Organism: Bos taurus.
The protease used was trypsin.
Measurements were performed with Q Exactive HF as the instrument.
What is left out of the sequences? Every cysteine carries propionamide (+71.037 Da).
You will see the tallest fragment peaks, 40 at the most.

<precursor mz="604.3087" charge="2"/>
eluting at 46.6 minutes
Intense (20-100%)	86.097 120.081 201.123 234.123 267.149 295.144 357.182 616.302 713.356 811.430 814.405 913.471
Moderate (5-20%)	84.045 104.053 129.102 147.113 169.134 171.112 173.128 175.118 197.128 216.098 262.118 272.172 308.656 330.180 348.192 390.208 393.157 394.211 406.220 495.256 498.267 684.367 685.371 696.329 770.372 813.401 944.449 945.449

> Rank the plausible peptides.
FFVTPPEGSAR, 0.99

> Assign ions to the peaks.
84.045 [immonium E-H2O] | 120.081 [immonium F] | 173.128 [VT-CO internal] | 175.118 [y1] | 201.123 [VT internal] | 216.098 [GSA internal] | 267.149 [a2] | 295.144 [b2] | 308.656 [y6++] | 330.180 [FVT-H2O internal] | 348.192 [FVT internal] | 357.182 [y7++] | 390.208 [y4] | 394.211 [b3] | 495.256 [b4] | 616.302 [y6] | 696.329 [y7-NH3] | 713.356 [y7] | 814.405 [y8] | 913.471 [y9] | 944.449 [b9-H2O]